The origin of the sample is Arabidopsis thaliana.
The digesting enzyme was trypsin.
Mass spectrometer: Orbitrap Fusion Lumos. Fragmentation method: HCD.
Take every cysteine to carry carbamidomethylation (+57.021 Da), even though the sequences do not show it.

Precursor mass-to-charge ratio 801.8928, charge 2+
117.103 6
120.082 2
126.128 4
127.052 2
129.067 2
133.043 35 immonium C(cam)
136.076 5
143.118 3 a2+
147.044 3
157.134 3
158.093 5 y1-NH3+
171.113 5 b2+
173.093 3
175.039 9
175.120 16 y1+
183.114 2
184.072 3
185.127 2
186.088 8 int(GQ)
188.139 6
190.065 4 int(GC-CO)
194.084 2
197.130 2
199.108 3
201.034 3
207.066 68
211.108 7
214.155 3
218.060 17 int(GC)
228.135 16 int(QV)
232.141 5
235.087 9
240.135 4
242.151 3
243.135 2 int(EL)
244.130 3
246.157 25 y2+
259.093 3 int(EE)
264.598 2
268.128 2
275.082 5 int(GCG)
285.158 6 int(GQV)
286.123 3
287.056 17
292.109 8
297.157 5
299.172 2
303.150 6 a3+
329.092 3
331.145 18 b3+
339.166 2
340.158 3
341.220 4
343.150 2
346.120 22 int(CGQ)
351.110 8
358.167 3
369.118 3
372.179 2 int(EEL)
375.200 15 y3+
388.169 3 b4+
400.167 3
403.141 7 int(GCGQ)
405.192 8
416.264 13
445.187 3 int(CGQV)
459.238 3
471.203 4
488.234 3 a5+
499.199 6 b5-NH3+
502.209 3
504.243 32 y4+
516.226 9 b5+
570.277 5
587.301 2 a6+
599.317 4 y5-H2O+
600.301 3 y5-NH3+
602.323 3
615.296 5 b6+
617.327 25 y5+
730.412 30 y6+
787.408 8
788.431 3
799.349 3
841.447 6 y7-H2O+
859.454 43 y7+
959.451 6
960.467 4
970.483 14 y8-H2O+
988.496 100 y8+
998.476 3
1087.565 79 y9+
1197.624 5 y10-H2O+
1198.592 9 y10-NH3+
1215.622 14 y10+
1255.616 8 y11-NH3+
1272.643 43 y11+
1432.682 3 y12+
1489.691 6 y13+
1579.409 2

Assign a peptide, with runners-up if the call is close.
LGCGQVEELIEEAR
Confidence: 99%

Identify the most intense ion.
At m/z 988.496: y8+, corresponding to the last 8 residues (EELIEEAR), charge 1+.